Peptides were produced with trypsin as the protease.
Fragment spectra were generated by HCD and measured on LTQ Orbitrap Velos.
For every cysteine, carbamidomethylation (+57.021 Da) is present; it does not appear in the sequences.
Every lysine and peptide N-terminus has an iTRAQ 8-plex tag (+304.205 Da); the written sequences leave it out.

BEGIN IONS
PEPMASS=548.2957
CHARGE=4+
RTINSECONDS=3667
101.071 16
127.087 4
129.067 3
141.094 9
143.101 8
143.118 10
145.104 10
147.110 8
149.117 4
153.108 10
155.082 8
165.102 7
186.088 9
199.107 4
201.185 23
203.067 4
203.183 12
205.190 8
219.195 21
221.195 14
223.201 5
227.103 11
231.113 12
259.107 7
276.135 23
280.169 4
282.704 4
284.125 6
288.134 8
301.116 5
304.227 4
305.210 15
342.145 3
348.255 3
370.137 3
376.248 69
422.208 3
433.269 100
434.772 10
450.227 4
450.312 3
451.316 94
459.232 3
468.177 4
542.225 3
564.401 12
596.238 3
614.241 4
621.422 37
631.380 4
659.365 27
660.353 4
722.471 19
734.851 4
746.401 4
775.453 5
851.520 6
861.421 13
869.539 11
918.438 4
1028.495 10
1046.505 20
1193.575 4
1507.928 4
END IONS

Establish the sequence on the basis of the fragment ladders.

Neutral mass 2189.154 Da (precursor m/z 548.2957, 4+).

Take water plus a proton (19.018) as the start and read the y series from the C-terminus:
y1 451.316: +432.298 = K(+304.21)
y2 564.401: +113.085 = L/I
y3 621.422: +57.021 = G
y4 722.471: +101.049 = T
y5 869.539: +147.068 = F
Final y -> MH+: 1320.62 = a gap (residues unknown)

The b series is read from the N-terminus and starts from a proton (1.007):
b1 376.248: +375.241 = A with the terminal +304.21
b2 433.269: +57.021 = G
b4 659.365: +226.096 = possibly E + P (order not shown)
b5 746.401: +87.036 = S
b6 861.421: +115.020 = D
b7 918.438: +57.017 = G
b8 1046.505: +128.067 = Q
b9 1193.575: +147.070 = F

Across the two ladders, b 1193.575 to the complement of y 869.539: 128.05 = Q

Together the steps give AG{226.096}SDGQFQFTGLK, with each open stretch written as its mass. L is written for L/I.

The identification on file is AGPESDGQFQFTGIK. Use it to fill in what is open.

Gap 226.096 -> PE (226.095)
The peptide's calculated mass is 2189.158 Da.

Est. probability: 0.99
Marked peaks:
433.27 b2
451.32 y1
376.25 b1
621.42 y3
659.37 b4
276.14 int. QF
1046.51 b8
722.47 y4
101.07 immonium Q
305.21 tag ion
861.42 b6
564.40 y2
869.54 y5
227.10 int. PE
1028.50 b8-H2O
186.09 int. GQ
155.08 int. GP
851.52 y5-H2O
284.13 int. GPE
301.12 int. DGQ
203.07 int. SD
746.40 b5
199.11 int. PE-CO
614.24 int. PESDGQ
918.44 b7
282.70 y2 2+
127.09 int. GP-CO
1193.58 b9
348.26 a1